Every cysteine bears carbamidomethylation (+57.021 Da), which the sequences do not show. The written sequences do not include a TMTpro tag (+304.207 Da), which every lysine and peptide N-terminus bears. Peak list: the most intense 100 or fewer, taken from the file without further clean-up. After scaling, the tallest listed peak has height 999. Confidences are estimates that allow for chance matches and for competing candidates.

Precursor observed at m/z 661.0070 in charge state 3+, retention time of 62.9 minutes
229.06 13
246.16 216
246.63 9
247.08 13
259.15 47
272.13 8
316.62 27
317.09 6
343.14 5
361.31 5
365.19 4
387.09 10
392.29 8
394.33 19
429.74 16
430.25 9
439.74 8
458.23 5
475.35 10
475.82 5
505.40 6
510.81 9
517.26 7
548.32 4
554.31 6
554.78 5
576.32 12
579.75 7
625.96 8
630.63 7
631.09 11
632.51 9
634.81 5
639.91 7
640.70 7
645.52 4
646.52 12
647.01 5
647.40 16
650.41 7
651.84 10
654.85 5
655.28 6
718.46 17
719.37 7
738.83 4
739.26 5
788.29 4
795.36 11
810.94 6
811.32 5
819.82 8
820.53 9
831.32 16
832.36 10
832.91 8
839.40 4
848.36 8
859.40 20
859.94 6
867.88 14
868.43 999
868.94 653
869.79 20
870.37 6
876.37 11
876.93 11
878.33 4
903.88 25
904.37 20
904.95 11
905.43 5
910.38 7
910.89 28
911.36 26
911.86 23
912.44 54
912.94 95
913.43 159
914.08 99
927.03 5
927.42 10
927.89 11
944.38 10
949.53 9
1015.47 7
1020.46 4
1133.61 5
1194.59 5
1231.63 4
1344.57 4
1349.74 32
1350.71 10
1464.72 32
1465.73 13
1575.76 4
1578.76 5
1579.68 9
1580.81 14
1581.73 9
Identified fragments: y2 246.16, y4^2 259.15, y5^2 316.62, b11 1349.74, b12 1464.72, b14^2 868.43, b15^2 903.88, b11 iso1 1350.71, b12 iso1 1465.73
Proposed peptide: SIAAACAALTDDRDAR (0.99)
Theoretical neutral mass: 1980.0019 Da | Error: -1.4 ppm | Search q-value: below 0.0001 | From protein: enoyl-CoA hydratase (KY5_5065, A0A291QF48) | Protein's organism: Streptomyces formicae | Measured neutral mass: 1979.999 Da | Order taken from the database: S1-D11, R13-D14

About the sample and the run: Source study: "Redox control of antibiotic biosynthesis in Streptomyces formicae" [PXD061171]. Source organism: Streptomyces formicae. Experimental condition: material: whole-cell biomass; medium: SFM agar; time: 5 days growth. Digest: trypsin. Run on Orbitrap Eclipse, fragmented with CID. MS2 resolution: low (0.5 m/z tolerance).